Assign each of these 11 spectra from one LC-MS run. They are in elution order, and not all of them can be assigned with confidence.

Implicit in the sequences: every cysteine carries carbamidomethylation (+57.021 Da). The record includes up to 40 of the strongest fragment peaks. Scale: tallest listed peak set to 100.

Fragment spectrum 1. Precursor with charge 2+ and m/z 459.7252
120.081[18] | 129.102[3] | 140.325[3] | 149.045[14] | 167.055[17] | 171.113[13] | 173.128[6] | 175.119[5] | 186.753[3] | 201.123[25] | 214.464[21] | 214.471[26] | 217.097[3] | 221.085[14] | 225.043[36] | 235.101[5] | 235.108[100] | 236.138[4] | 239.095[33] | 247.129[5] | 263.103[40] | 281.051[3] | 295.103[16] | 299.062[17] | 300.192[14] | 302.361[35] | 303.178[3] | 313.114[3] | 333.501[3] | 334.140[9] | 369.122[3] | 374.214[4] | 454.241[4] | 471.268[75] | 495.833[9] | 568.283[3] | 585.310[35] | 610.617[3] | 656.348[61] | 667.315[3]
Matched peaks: nothing assigned
Candidate peptides: no peptide assigned
Measured neutral mass: 917.436 Da

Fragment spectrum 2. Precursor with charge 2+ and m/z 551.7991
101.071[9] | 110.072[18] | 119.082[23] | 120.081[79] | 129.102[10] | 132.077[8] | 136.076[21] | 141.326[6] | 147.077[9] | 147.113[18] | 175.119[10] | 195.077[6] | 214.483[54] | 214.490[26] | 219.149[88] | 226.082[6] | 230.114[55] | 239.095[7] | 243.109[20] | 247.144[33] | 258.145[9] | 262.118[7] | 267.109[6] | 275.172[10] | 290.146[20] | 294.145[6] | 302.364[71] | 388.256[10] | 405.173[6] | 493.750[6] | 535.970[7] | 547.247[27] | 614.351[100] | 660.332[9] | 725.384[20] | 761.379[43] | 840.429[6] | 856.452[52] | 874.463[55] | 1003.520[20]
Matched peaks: y(1) at 147.113, y(2) at 275.172, y(3) at 388.256, y(5) at 614.351, y(7) at 856.452, y(8) at 1003.520, b(2) at 247.144, y(1)-H2O at 129.102, y(2)-NH3 at 258.145, y(6)-NH3 at 725.384, y(8)-NH3(2+) at 493.750, a(2) at 219.149, NQ internal at 243.109, FN internal at 262.118, immonium Q at 101.071, immonium F at 120.081
Candidate peptides:
  VFNQPEIQK (0.95)
Monoisotopic mass: 1101.5819 Da; Share of listed intensity explained: 49%; Measured neutral mass: 1101.584 Da

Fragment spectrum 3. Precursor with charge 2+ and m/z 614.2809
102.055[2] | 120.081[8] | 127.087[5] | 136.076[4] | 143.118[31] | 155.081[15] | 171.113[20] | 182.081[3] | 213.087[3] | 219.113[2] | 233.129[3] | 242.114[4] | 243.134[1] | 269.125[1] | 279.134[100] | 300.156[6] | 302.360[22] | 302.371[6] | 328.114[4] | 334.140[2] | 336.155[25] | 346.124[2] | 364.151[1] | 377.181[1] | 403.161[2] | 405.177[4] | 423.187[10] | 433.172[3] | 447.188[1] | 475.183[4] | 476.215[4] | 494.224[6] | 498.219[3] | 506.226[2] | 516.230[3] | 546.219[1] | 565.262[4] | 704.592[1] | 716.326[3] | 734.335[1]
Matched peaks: nothing assigned
Candidate peptides: unassigned
Measured neutral mass: 1226.547 Da

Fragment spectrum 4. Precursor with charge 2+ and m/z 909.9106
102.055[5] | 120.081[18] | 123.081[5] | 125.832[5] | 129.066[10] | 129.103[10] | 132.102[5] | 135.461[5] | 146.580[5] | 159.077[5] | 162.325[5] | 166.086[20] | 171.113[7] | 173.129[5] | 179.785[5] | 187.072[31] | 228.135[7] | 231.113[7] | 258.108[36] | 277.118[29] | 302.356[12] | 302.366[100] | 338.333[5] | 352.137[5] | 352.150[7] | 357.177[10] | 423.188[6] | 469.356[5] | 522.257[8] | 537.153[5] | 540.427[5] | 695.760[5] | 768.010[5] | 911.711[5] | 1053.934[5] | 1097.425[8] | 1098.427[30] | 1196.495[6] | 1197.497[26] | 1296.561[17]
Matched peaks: nothing assigned
Candidate peptides: unassigned
Measured neutral mass: 1817.807 Da

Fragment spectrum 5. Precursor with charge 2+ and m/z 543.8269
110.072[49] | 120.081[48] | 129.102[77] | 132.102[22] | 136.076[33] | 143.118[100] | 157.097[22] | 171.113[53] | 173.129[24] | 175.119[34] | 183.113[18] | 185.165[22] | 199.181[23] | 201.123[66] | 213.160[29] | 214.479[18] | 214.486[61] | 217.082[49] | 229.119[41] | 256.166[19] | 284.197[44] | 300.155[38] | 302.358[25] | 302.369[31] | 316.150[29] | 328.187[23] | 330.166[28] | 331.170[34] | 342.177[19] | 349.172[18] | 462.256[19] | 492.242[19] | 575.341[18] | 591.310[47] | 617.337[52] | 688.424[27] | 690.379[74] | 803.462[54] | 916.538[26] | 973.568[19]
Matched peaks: y(3) at 349.172, y(4) at 462.256, y(5) at 575.341, y(6) at 688.424, y(8) at 916.538, b(2) at 171.113, b(3) at 300.155, y(1)-H2O at 129.102, a(2) at 143.118, LSD internal at 316.150
Candidate peptides:
  GIEVLLLSDK (0.90)
Monoisotopic mass: 1085.6332 Da; Share of listed intensity explained: 28%; Taxon: Legionella pneumophila; Measured neutral mass: 1085.639 Da
Probably co-isolated: IGIIVVTTDR (2+), giving y(1) at 175.119, b(3) at 284.197, y(4) at 492.242, y(5) at 591.310, y(6) at 690.379, y(7) at 803.462, y(9) at 973.568

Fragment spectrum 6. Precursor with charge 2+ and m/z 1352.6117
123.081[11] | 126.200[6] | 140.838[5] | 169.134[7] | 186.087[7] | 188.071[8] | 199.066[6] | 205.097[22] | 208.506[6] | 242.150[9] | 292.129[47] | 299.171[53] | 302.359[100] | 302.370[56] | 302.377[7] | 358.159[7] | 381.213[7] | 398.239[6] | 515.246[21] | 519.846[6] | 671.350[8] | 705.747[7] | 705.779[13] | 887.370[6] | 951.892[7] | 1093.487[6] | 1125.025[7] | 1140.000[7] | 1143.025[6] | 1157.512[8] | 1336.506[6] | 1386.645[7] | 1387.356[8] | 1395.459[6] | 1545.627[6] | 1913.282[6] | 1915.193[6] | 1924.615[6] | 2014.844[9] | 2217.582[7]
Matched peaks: nothing assigned
Candidate peptides: unidentified
Measured neutral mass: 2703.209 Da

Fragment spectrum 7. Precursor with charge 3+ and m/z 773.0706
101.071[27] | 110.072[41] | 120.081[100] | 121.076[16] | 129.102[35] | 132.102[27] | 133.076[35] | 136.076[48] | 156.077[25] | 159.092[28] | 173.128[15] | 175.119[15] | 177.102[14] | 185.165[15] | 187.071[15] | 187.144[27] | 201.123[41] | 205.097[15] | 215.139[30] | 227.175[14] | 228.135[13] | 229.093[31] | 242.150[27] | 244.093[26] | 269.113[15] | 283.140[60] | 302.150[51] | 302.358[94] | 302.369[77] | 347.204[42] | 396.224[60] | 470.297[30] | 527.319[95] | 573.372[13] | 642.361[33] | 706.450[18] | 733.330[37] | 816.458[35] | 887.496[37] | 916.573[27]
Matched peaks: nothing assigned
Candidate peptides: none found
Measured neutral mass: 2316.190 Da

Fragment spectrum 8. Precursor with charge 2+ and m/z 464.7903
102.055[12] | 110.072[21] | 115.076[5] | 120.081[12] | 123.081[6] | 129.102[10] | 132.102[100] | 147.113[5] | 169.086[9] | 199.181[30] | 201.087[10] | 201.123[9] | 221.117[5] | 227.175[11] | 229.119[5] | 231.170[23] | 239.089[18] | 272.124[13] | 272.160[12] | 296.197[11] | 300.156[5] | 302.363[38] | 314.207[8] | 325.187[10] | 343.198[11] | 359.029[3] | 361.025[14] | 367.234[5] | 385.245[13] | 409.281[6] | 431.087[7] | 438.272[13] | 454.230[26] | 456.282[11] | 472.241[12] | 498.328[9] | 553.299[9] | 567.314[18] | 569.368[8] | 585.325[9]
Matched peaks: y(1) at 132.102, y(2) at 231.170, b(2) at 227.175, b(3) at 314.207, b(5) at 498.328, b(6) at 569.368, b(3)-H2O at 296.197, b(4)-H2O at 409.281, a(2) at 199.181, AAE internal at 272.124, SLA internal at 272.160, AEV internal at 300.156, SLAA internal at 343.198, ISLA internal at 385.245, immonium E at 102.055
Candidate peptides:
  IISLAAEVL (0.90)
Monoisotopic mass: 927.5641 Da; Share of listed intensity explained: 48%; Taxon: Legionella pneumophila; Measured neutral mass: 927.566 Da

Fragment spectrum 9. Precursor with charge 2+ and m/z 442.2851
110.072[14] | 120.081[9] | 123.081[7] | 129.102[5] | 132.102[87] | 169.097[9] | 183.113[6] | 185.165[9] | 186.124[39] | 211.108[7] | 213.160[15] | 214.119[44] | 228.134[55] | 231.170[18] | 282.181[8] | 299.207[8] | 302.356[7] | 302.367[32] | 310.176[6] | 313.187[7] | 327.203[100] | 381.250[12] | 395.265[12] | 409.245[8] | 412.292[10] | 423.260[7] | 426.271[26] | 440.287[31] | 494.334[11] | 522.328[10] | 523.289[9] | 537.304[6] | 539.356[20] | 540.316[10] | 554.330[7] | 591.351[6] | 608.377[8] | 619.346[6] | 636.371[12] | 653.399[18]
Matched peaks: nothing assigned
Candidate peptides: no confident match
Measured neutral mass: 882.556 Da

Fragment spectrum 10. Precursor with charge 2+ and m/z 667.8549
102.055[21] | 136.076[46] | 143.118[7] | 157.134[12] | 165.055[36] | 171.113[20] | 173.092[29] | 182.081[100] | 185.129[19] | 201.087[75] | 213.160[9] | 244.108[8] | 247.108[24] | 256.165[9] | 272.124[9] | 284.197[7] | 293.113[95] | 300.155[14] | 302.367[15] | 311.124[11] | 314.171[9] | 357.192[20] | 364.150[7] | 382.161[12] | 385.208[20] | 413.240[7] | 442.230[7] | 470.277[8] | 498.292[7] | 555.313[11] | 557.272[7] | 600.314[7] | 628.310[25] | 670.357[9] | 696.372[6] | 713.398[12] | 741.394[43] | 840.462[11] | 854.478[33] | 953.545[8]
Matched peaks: nothing assigned
Candidate peptides: unidentified
Measured neutral mass: 1333.695 Da

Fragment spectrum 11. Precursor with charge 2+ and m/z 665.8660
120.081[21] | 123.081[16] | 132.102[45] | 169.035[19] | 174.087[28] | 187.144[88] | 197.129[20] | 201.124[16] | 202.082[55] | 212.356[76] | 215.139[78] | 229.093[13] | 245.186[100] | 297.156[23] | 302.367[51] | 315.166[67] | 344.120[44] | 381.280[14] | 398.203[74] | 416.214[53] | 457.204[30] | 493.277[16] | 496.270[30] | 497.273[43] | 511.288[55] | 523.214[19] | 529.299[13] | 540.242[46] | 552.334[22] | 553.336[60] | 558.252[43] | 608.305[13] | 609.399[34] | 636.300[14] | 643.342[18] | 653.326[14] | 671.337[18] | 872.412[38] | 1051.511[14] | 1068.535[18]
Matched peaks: nothing assigned
Candidate peptides: no confident match
Measured neutral mass: 1329.717 Da

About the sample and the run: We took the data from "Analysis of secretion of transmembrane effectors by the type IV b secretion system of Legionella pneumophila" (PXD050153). Material from Legionella pneumophila was analysed. The study asks how transmembrane-domain effectors of Legionella pneumophila are secreted by the type IVb (Dot/Icm) secretion system. Bacterial crude membranes were separated on a sucrose density gradient into 12 fractions, and fractions were analysed by in-gel digestion and LC-MS/MS to profile effector localisation. Some inner membrane samples were urea-extracted before analysis. The peptides come from proteins digested with trypsin. Data were collected with HCD fragmentation on Q Exactive.